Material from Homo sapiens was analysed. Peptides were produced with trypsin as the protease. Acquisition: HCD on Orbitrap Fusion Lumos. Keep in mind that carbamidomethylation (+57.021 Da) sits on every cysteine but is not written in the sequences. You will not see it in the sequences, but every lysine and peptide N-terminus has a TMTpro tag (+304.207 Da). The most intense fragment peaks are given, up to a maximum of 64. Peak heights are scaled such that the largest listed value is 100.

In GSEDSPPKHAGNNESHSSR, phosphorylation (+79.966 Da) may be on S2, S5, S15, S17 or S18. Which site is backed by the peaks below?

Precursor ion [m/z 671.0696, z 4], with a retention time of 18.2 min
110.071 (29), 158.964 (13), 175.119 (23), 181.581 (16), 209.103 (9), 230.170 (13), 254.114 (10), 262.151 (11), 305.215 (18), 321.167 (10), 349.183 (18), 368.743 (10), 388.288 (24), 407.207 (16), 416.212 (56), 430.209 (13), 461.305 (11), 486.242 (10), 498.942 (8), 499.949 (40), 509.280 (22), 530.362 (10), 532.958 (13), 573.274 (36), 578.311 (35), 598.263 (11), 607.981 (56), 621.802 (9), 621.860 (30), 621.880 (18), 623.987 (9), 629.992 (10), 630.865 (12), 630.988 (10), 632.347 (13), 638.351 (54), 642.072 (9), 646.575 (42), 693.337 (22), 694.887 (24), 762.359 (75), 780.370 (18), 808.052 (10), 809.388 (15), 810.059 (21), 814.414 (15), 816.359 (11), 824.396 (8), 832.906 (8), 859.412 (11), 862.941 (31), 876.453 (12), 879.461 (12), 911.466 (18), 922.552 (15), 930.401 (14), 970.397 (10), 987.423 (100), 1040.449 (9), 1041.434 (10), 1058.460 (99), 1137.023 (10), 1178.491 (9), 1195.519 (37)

S5 bears the modification, and the peptide is GSEDS(+79.97)PPKHAGNNESHSSR. The ions b3 at 578.311 and b4 at 693.337 fit S5 and not S2. Evidence: y14^3+ at 607.981, y9 at 987.423 and y10 at 1058.460. Fits S5. Does not fit S15. A modification at S5 accounts for y14^3+ at 607.981, y9 at 987.423 and y10 at 1058.460, whereas one at S17 does not.

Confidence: 0.99
Fragment ions: y1 175.119; y2 262.151; y3 349.183; y4 486.242; y5 573.274; y7 816.359; y8 930.401; y9 987.423; y10 1058.460; y11 1195.519; y11^2+ 598.263; y12^2+ 814.414; y13^2+ 862.941; y14^2+ 911.466; y14^3+ 607.981; b3 578.311; b4 693.337; y9-NH3 970.397; y10-H2O 1040.449; y10-NH3 1041.434; y11-NH3 1178.491; b5-H3PO4 762.359; b6-H3PO4 859.412; b8-H3PO4^2+ 694.887; parent-H3PO4^4+ 646.575; internal HA 209.103; internal PK 530.362; Imm-H 110.071; cleaved tag 305.215